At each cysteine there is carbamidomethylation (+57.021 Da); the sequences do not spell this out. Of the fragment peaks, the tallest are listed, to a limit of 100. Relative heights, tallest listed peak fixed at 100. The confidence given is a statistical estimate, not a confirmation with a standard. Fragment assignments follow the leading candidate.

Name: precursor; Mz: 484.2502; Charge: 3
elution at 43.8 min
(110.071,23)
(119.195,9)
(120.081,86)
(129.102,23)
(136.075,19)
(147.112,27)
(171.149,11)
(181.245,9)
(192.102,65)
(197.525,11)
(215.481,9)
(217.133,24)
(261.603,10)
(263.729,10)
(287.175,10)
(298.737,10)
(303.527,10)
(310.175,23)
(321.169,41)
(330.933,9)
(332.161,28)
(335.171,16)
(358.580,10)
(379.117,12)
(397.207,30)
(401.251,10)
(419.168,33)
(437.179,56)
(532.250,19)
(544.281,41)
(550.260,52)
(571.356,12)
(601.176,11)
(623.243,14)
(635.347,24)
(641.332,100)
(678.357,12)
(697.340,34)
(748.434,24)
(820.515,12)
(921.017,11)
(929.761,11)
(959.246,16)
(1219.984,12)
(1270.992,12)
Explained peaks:
641.332: y5
120.081: F immonium
437.179: b3
550.260: b4
544.281: y4
321.169: y5++
697.340: b5
419.168: b3-H2O
397.207: y3
332.161: int(PFS)
147.112: y1
310.175: y2
110.071: H immonium
129.102: y1-H2O
532.250: b4-H2O
136.075: Y immonium
Proposed peptide: (+42.01)-EQHLFLPFSYK
Certainty: 99%
Theoretical neutral mass: 1449.7293 Da
Mass error: -0.3 ppm
Bond coverage: 8 of 10
Source protein: Apolipoprotein B-100 (APOB, P04114)
Taxon: Homo sapiens
Stretches of unproven order: E1-H3

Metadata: The sample analysed here came from Homo sapiens. Peptides were produced with trypsin as the protease. Precursors were fragmented using HCD.